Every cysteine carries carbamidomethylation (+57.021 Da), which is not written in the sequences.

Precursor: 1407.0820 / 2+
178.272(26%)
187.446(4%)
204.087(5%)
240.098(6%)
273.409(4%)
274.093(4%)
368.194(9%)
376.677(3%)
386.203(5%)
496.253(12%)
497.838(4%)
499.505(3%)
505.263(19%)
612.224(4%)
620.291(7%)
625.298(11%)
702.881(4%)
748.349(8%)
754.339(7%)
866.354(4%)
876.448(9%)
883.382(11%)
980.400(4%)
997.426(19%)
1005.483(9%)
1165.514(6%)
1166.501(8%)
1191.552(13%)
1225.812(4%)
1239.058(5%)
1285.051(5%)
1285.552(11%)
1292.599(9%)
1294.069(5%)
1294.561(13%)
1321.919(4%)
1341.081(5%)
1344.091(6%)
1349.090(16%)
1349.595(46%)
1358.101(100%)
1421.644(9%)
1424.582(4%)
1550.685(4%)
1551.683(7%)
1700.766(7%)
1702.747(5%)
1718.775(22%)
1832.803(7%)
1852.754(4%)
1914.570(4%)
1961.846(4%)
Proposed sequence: (ac)-S(ph)QKQEEENPAEETGEEKQDTQEK
Estimated probability: 99%
Modifications: acetylation on the N-terminus and phosphorylation on S1
Molecular formula: C109H174N31O54P
Theoretical neutral mass: 2812.1560 Da
Mass error: -2.3 ppm
Annotated peaks:
  240.10 b2-H3PO4
  368.19 b3-H3PO4
  386.20 y3-H2O
  496.25 b4-H3PO4
  505.26 y4
  620.29 y5
  625.30 b5-H3PO4
  748.35 y6
  754.34 b6-H3PO4
  876.45 y7
  883.38 b7-H3PO4
  997.43 b8-H3PO4
  1005.48 y8
  1165.51 b10-H3PO4
  1166.50 b10-H3PO4 iso1
  1191.55 y10
  1285.05 b22-H3PO4 2+
  1285.55 b22-H3PO4 2+ iso1
  1292.60 y11
  1294.07 y22-NH3 2+
  1294.56 b11-H3PO4
  1358.10 p-H3PO4 2+
  1421.64 y12
  1550.69 y13
  1551.68 y13 iso1
  1700.77 y15-H2O
  1718.78 y15
  1832.80 y16
  1961.85 y17

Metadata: The study's record names Saccharomyces cerevisiae and Homo sapiens. Experimental condition: extract: phosphopeptides (Fe(III)-IMAC enrichment). The instrument in this experiment was Orbitrap Fusion Lumos.